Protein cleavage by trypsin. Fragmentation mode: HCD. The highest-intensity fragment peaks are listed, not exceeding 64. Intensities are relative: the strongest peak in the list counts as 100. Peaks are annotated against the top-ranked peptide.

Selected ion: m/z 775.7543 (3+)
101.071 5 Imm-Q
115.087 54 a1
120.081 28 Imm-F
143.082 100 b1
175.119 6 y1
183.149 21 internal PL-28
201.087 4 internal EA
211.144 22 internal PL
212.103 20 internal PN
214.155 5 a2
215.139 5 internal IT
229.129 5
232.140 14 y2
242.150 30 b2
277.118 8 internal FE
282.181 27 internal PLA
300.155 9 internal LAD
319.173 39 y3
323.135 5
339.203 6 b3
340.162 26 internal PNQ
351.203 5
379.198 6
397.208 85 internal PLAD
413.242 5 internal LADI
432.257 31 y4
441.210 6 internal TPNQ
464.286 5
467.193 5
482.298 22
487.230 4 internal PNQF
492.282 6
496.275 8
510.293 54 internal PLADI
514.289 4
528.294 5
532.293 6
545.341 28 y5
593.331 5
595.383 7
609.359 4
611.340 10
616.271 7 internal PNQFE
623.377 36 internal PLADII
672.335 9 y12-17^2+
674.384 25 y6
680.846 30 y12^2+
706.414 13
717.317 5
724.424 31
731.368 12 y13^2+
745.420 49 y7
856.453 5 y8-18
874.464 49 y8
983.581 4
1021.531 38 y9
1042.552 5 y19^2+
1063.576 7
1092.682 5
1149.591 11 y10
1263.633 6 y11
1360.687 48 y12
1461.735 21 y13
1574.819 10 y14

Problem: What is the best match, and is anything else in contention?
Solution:
  [+43.0058]-VVPLADIITPNQFEAELLSGR (secure, 99%)

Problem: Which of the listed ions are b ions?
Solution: b1, b2 and b3.

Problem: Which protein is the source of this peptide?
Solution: Pyridoxal kinase (PDXK, O00764), residues 140 to 160.

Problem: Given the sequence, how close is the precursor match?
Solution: The computed m/z is 775.7531; the error is therefore +1.5 ppm.